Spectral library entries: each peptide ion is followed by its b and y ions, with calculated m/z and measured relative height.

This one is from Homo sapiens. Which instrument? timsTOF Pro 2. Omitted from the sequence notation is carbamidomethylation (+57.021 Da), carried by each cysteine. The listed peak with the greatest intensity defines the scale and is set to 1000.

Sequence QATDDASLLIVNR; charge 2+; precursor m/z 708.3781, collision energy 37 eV
289.162, Intensität 425 "y_2"; 301.151, Intensität 434 "b_3"; 388.230, Intensität 271 "y_3"; 416.178, Intensität 290 "b_4"; 501.314, Intensität 539 "y_4"
614.398, Intensität 1000 "y_5"; 689.274, Intensität 258 "b_7"; 727.482, Intensität 323 "y_6"; 802.358, Intensität 321 "b_8"; 814.515, Intensität 226 "y_7"
885.552, Intensität 765 "y_8"; 915.442, Intensität 118 "b_9"; 1000.579, Intensität 238 "y_9"; 1028.526, Intensität 265 "b_10"; 1115.605, Intensität 251 "y_10"
1216.653, Intensität 23 "y_11"; 1287.690, Intensität 129 "y_12"

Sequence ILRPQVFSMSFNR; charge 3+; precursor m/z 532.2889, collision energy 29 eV
436.230, Intensität 698 "y_3"; 523.262, Intensität 433 "y_4"; 608.388, Intensität 502 "b_5"; 654.303, Intensität 386 "y_5"; 684.846, Intensität 912 "y_11^2+"
707.456, Intensität 447 "b_6"; 741.335, Intensität 1000 "y_6"; 888.403, Intensität 423 "y_7"

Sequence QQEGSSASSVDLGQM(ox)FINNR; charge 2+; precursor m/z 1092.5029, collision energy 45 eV
403.205, Intensität 911 "y_3"; 443.188, Intensität 589 "b_4"; 663.357, Intensität 726 "y_5"; 688.290, Intensität 801 "b_7"; 775.322, Intensität 1000 "b_8"
810.393, Intensität 96 "y_6"; 938.451, Intensität 870 "y_7"; 961.422, Intensität 671 "b_10"; 995.473, Intensität 842 "y_8"; 1076.449, Intensität 555 "b_11"
1108.557, Intensität 527 "y_9"

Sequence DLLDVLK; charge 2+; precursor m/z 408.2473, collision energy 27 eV
229.118, Intensität 304 "b_2"; 260.197, Intensität 325 "y_2"; 359.265, Intensität 375 "y_3"; 457.229, Intensität 277 "b_4"; 474.292, Intensität 316 "y_4"
587.376, Intensität 1000 "y_5"

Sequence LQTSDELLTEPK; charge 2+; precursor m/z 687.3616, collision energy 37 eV
242.150, Intensität 670 "b_2"; 244.166, Intensität 1000 "y_2"; 430.230, Intensität 612 "b_4"; 474.256, Intensität 584 "y_4"; 587.340, Intensität 710 "y_5"
674.299, Intensität 310 "b_6"; 700.424, Intensität 514 "y_6"; 829.467, Intensität 392 "y_7"; 944.494, Intensität 635 "y_8"; 1031.526, Intensität 310 "y_9"
1132.573, Intensität 969 "y_10"

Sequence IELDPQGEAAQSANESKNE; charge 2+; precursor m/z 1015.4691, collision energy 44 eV
356.218, Intensität 507 "b_3"; 696.356, Intensität 1000 "b_6"; 720.316, Intensität 928 "y_6"; 791.353, Intensität 877 "y_7"; 878.385, Intensität 167 "y_8"
882.420, Intensität 536 "b_8"; 1006.444, Intensität 659 "y_9"

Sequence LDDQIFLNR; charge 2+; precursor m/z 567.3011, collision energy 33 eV
289.162, Intensität 691 "y_2"; 344.145, Intensität 411 "b_3"; 472.204, Intensität 626 "b_4"; 549.314, Intensität 1000 "y_4"; 585.288, Intensität 427 "b_5"
662.398, Intensität 996 "y_5"; 790.457, Intensität 411 "y_6"; 905.484, Intensität 748 "y_7"; 1020.511, Intensität 508 "y_8"

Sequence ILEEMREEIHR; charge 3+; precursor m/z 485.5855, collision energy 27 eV
312.178, Intensität 134 "y_2"; 425.262, Intensität 151 "y_3"; 485.748, Intensität 199 "y_7^2+"; 550.269, Intensität 319 "y_8^2+"; 614.791, Intensität 1000 "y_9^2+"
616.301, Intensität 253 "b_5"; 671.333, Intensität 420 "y_10^2+"; 683.347, Intensität 175 "y_5"; 1030.487, Intensität 108 "b_8"

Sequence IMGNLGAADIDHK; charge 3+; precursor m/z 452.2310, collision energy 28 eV
284.172, Intensität 1000 "y_2"; 399.199, Intensität 705 "y_3"; 413.706, Intensität 538 "y_8^2+"; 416.196, Intensität 642 "b_4"; 527.270, Intensität 733 "y_10^2+"
586.302, Intensität 383 "b_6"; 621.301, Intensität 618 "y_12^2+"; 627.310, Intensität 789 "y_5"; 657.339, Intensität 395 "b_7"; 698.347, Intensität 980 "y_6"
769.384, Intensität 633 "y_7"; 826.405, Intensität 566 "y_8"; 843.403, Intensität 219 "b_9"; 939.489, Intensität 454 "y_9"; 1110.554, Intensität 438 "y_11"

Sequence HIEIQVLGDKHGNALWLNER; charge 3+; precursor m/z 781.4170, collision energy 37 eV
251.150, Intensität 847 "b_2"; 493.277, Intensität 803 "b_4"; 621.336, Intensität 599 "b_5"; 635.849, Intensität 713 "b_11^2+"; 669.357, Intensität 751 "y_11^2+"
717.368, Intensität 701 "y_5"; 720.404, Intensität 688 "b_6"; 813.442, Intensität 630 "b_15^2+"; 830.452, Intensität 490 "y_6"; 1046.550, Intensität 943 "y_18^2+"
1072.553, Intensität 1000 "y_9"; 1133.631, Intensität 458 "b_10"

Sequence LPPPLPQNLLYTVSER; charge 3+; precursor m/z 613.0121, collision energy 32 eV
308.197, Intensität 264 "b_3"; 391.194, Intensität 500 "y_3"; 405.250, Intensität 901 "b_4"; 490.262, Intensität 656 "y_4"; 518.334, Intensität 627 "b_5"
591.310, Intensität 490 "y_5"; 611.825, Intensität 123 "y_10^2+"; 743.445, Intensität 476 "b_7"; 754.373, Intensität 712 "y_6"; 765.420, Intensität 1000 "y_13^2+"
813.946, Intensität 910 "y_14^2+"; 857.488, Intensität 646 "b_8"; 867.457, Intensität 448 "y_7"; 970.572, Intensität 505 "b_9"; 980.541, Intensität 467 "y_8"
1083.656, Intensität 443 "b_10"

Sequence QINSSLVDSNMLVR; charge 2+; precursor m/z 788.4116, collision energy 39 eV
356.193, Intensität 867 "b_3"; 518.312, Intensität 796 "y_4"; 719.387, Intensität 655 "y_6"; 742.409, Intensität 469 "b_7"; 834.414, Intensität 779 "y_7"
857.436, Intensität 97 "b_8"; 933.482, Intensität 1000 "y_8"; 1046.566, Intensität 850 "y_9"; 1334.673, Intensität 566 "y_12"

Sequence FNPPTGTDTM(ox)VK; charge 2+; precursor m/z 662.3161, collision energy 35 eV
262.119, Intensität 845 "b_2"; 494.264, Intensität 678 "y_4"; 609.291, Intensität 201 "y_5"; 710.339, Intensität 776 "y_6"; 767.360, Intensität 586 "y_7"
868.408, Intensität 1000 "y_8"; 965.461, Intensität 195 "y_9"; 1062.514, Intensität 529 "y_10"